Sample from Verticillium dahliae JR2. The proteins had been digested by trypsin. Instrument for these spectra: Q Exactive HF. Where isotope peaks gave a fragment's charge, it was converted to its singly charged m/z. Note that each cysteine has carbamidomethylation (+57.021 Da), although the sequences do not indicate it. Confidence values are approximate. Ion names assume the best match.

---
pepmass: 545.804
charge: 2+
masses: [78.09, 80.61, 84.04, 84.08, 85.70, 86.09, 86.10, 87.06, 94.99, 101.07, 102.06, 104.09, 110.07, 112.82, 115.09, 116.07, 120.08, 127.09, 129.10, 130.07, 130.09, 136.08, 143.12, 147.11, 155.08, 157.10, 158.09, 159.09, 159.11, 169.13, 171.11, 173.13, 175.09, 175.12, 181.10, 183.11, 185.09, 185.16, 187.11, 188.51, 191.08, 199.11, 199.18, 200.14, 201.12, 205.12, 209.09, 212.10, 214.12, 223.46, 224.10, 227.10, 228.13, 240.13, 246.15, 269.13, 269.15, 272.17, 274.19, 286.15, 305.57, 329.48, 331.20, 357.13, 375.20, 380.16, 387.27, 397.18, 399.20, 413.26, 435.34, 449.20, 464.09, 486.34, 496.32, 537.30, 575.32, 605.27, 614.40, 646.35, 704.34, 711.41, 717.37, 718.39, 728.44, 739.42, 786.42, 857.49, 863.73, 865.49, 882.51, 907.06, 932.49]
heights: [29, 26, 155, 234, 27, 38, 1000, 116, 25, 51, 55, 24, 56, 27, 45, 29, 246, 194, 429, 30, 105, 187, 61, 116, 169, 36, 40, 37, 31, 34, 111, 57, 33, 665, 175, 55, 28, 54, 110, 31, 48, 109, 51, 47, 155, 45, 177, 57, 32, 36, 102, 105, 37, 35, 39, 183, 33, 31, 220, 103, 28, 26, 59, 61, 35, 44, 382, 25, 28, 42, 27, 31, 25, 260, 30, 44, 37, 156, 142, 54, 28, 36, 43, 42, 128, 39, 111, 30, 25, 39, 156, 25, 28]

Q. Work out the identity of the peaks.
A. a1 = 84.04; imm L/I = 86.10; imm N = 87.06; imm Q = 101.07; internal PG-CO = 127.09; internal PG = 155.08; y1-NH3 = 158.09; y1 = 175.12; a2 = 181.10; b2-H2O = 191.08; internal QV-CO = 200.14; b2 = 209.09; internal PN = 212.10; internal QV = 228.13; internal GPN = 269.13; y2 = 274.19; y3 = 387.27; internal GPNQ = 397.18; y7 2+ = 413.26; y4 = 486.34; p-NH3 2+ = 537.30; b6 = 605.27; y5 = 614.40; b7 = 704.34; y6-NH3 = 711.41; y6 = 728.44; y8-NH3 = 865.49; y8 = 882.51

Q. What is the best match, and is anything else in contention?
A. [Gln->pyro-Glu]-QPGPNQVLVR
Estimated confidence: confident

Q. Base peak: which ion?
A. Identity of m/z 86.10: imm L/I - the immonium ion of leucine or isoleucine.

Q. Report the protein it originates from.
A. Enoyl reductase (ER) domain-containing protein (BJF96_g9515, A0A2J8BQV4), residues 29 to 38.